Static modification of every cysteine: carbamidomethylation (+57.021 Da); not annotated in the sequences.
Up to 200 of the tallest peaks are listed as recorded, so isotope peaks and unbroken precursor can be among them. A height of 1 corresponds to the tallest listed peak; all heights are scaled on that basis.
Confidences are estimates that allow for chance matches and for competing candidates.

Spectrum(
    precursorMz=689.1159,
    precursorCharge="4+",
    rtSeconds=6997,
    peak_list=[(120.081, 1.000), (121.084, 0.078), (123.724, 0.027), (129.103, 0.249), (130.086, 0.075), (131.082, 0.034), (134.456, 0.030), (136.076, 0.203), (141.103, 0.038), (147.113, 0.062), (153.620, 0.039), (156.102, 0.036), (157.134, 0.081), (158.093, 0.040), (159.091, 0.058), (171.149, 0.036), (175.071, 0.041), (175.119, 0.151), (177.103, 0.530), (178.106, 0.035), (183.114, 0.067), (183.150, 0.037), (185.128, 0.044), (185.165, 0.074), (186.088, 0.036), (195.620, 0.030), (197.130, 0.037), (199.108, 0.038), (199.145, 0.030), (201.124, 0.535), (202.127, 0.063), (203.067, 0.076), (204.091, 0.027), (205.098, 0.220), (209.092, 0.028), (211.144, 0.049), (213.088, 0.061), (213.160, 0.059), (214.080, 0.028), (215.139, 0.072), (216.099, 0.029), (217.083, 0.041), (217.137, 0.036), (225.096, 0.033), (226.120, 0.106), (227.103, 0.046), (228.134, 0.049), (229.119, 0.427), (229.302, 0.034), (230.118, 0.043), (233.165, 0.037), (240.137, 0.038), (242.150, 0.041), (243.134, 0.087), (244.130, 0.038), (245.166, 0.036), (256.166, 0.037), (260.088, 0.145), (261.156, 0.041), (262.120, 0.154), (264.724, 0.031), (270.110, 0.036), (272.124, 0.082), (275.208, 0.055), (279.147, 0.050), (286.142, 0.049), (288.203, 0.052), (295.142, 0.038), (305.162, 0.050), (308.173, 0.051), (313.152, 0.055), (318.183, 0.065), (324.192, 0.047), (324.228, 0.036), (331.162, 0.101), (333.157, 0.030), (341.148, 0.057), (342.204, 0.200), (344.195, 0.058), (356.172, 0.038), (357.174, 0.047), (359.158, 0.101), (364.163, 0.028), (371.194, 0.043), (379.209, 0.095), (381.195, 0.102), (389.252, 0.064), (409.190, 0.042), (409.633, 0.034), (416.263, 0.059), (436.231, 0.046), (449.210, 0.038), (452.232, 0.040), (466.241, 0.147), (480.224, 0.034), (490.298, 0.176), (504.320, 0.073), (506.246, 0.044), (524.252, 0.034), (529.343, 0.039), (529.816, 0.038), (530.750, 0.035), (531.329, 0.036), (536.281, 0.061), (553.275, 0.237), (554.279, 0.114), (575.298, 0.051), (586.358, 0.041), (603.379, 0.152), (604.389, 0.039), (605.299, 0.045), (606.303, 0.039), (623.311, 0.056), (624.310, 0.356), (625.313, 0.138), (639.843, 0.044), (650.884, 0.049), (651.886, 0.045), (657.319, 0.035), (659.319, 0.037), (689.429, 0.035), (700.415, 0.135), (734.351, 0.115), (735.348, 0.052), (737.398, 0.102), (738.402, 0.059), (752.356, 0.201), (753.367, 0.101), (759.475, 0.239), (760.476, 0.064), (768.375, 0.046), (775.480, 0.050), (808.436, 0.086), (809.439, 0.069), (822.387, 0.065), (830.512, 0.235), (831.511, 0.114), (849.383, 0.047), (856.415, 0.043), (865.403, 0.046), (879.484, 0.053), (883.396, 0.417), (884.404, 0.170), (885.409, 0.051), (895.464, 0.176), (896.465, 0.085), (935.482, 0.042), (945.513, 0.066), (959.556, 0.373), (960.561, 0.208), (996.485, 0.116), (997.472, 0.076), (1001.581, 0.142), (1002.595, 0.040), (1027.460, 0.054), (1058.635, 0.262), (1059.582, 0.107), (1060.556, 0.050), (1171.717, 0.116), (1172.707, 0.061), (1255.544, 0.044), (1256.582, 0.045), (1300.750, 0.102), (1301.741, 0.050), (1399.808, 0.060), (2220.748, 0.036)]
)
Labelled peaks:
  129.103 y1-H2O
  130.086 y1-NH3
  147.113 y1
  201.124 a2
  202.127 a2 13C
  228.134 internal AGV
  229.119 b2
  256.166 internal GVV
  260.088 internal SDG
  272.124 internal DGV
  275.208 y2
  286.142 b3
  308.173 internal GIH
  324.192 internal VEL-H2O
  342.204 internal VEL
  344.195 internal TNK
  359.158 internal SDGV
  371.194 internal DGVV
  389.252 y3
  490.298 y4
  529.816 y10²⁺
  536.281 b5
  586.358 y11²⁺
  603.379 y5
  605.299 b6-H2O
  623.311 b6
  650.884 y12²⁺
  700.415 y13²⁺
  734.351 b7-H2O
  735.348 b7-H2O 13C
  752.356 b7
  759.475 y7
  760.476 y7 13C
  830.512 y8
  831.511 y8 13C
  865.403 b8-H2O
  879.484 y17²⁺
  883.396 b8
  884.404 b8 13C
  885.409 b8 13C2
  959.556 y9
  960.561 y9 13C
  996.485 b9
  1058.635 y10
  1171.717 y11
  1255.544 b12
  1300.750 y12
  1399.808 y13
Proposed sequence: DLGIHSEMISDGVVELVEAGVITNKK (prob. 99%)
PTMs: none
Molecular formula: C119H201N31O41S
Calculated monoisotopic mass: 2752.4317 Da
Observed mass: 2752.434 Da
Order not shown by the fragments: D1-L2, I4-H5, S10-G12, G20-V21

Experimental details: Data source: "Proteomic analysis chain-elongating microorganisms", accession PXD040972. Sample conditions: organism: Clostridium kluyveri-dominated enrichment culture; material: cell pellet; medium: mineral medium. The proteins had been digested by trypsin. Which instrument and fragmentation? Q Exactive and HCD.